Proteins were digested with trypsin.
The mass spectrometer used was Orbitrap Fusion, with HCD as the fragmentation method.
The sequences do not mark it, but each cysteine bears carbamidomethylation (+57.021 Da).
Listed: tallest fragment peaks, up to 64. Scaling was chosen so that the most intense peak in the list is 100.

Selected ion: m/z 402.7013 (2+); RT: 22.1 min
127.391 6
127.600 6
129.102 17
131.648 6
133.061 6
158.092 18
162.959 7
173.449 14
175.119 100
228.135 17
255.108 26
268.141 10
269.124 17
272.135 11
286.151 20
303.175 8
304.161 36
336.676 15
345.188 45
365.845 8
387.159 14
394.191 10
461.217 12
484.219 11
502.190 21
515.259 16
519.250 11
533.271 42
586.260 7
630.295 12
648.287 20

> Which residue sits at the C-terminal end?
The residue is arginine (R).

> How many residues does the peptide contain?
Peptide length = 7 residues.

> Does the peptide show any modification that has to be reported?
Negative.

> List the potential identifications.
RDDAATR (highly likely)

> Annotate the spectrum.
175.119 (y1); 533.271 (y5); 255.108 (b2-NH3); 648.287 (y6); 158.092 (y1-NH3); 515.259 (y5-H2O); 387.159 (b3); 630.295 (b6); 272.135 (b2); 394.191 (parent-NH3^2+)

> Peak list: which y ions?
y1, y5 and y6.